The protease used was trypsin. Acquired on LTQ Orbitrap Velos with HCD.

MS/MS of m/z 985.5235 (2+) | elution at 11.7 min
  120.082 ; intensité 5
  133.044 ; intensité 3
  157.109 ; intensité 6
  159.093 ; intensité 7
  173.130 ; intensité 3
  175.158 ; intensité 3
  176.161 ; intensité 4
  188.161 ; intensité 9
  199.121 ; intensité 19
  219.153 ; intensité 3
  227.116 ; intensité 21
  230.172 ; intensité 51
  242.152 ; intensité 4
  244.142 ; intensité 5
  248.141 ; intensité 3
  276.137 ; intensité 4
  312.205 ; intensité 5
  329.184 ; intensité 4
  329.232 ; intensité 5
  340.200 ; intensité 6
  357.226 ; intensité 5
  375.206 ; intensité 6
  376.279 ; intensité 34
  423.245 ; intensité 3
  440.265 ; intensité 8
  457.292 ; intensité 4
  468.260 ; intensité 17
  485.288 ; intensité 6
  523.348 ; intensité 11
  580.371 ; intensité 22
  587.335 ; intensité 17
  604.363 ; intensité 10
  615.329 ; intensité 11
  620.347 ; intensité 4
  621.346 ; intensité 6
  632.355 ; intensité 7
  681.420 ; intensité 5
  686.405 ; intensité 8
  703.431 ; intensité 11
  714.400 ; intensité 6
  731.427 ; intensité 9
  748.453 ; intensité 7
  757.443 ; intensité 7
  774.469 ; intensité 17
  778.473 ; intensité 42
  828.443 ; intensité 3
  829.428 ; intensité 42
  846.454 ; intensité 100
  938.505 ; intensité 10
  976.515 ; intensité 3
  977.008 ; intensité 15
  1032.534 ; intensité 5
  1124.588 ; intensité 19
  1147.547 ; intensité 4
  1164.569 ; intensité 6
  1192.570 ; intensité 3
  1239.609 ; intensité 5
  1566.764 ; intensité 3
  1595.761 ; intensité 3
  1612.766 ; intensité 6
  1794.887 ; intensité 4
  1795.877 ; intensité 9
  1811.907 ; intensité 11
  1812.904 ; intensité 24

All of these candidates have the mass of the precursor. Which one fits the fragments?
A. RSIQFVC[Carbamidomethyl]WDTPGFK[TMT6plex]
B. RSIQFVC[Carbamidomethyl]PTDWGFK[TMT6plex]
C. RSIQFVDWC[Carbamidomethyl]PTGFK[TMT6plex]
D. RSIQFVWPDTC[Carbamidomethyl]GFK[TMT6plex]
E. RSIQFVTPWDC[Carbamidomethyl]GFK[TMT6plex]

RSIQFVDWC[Carbamidomethyl]PTGFK[TMT6plex], candidate C.

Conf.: secure, 99%
Labelled peaks:
120.082	imm(F)
133.044	imm(C(cam))
159.093	imm(W)
227.116	b2-NH3
230.172	whole tag
242.152	int IQ
244.142	b2
248.141	int QF-CO
276.137	int QF
329.184	int SIQ
329.232	a3
340.200	b3-NH3
357.226	b3
375.206	int QFV
376.279	y1
457.292	a4
468.260	b4-NH3
485.288	b4
523.348	y2
580.371	y3
604.363	a5
615.329	b5-NH3
632.355	b5
681.420	y4
703.431	a6
714.400	b6-NH3
731.427	b6
778.473	y5
828.443	b7-H2O
829.428	b7-NH3
846.454	b7
938.505	y6
976.515	parent-H2O^2
977.008	parent-NH3^2
1032.534	b8
1124.588	y7
1164.569	a9
1192.570	b9
1239.609	y8